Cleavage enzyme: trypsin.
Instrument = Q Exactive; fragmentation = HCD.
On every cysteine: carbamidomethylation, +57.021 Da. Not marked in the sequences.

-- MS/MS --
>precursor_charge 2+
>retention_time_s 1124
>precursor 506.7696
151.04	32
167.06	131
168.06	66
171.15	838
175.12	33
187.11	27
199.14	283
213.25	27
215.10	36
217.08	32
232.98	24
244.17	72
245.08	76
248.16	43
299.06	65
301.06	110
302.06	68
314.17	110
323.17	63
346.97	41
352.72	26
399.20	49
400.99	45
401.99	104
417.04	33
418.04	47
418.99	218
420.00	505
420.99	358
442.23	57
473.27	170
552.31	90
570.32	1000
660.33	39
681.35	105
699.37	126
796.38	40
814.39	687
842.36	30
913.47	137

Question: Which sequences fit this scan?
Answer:
* VVDEPPQTK (confidence 99%)

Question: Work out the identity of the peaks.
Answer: a2 at 171.15, VD-CO internal at 187.11, b2 at 199.14, VD internal at 215.10, DE-CO internal at 217.08, DE internal at 245.08, y2 at 248.16, b3 at 314.17, PPQ internal at 323.17, y4 at 473.27, y5-H2O at 552.31, y5 at 570.32, y6-H2O at 681.35, y6 at 699.37, y7-H2O at 796.38, y7 at 814.39, y8 at 913.47

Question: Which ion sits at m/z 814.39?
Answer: The peak at m/z 814.39 is the ion y7, which here means the last 7 residues (DEPPQTK), charge 1+.